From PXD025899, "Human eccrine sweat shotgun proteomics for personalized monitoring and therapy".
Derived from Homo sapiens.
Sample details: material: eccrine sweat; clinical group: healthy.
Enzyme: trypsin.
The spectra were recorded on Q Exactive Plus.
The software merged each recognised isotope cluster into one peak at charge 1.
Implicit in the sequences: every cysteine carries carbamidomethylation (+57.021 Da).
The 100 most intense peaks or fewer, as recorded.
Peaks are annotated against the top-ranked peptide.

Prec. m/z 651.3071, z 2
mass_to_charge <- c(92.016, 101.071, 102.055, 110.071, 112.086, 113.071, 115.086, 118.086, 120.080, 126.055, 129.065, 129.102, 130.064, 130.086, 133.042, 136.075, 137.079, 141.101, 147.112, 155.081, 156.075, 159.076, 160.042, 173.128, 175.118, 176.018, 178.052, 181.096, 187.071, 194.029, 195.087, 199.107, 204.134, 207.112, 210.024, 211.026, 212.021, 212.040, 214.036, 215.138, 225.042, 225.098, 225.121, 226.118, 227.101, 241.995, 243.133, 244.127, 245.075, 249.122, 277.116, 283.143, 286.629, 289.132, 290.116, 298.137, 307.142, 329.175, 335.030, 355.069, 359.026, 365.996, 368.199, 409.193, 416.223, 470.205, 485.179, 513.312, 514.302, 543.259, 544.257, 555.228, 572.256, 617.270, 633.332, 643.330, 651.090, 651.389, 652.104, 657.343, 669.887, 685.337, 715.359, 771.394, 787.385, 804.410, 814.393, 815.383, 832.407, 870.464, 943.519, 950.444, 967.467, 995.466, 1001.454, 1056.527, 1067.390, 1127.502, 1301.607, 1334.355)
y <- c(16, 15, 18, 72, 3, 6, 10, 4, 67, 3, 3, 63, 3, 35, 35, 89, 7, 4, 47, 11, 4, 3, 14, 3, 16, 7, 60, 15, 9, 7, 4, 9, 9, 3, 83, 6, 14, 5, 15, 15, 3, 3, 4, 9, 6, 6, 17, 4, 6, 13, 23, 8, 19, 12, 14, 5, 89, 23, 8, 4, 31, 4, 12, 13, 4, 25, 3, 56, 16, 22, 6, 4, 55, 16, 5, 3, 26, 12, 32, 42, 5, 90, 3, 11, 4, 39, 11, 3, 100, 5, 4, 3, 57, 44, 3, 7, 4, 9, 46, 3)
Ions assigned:
| m/z | ion |
|---|---|
| 147.11 | y1 +K |
| 307.14 | y2 +C |
| 470.21 | y3 +Y |
| 617.27 | y4 +F |
| 409.19 | b3 +RDH |
| 572.26 | b4 +Y |
| 286.63 | b4(2+) |
| 685.34 | b5 +I |
| 832.41 | b6 +F |
| 995.47 | b7 +Y |
| 129.10 | y1-H2O |
| 130.09 | y1-NH3 |
| 289.13 | y2-H2O |
| 290.12 | y2-NH3 |
| 1127.50 | y8-H2O |
| 555.23 | b4-NH3 |
| 814.39 | b6-H2O |
| 815.38 | b6-NH3 |
| 544.26 | a4 |
| 657.34 | a5 |
| 804.41 | a6 |
| 1301.61 | precursor |
| 110.07 | immonium H |
| 112.09 | immonium R-NH3 |
| 120.08 | immonium F |
| 133.04 | immonium C(cam) |
| 136.08 | immonium Y |
| 137.08 | immonium Y isotope |
Peptide candidates: {"RDHYIFYCK": "99%"}
Modifications: only the fixed ones | Calculated mass: 1300.6023 Da | Mass error: -2.0 ppm | Bond coverage: 6 of 8 | Precursor neutral mass: 1300.600 Da | Residues the ladder does not order: R1-H3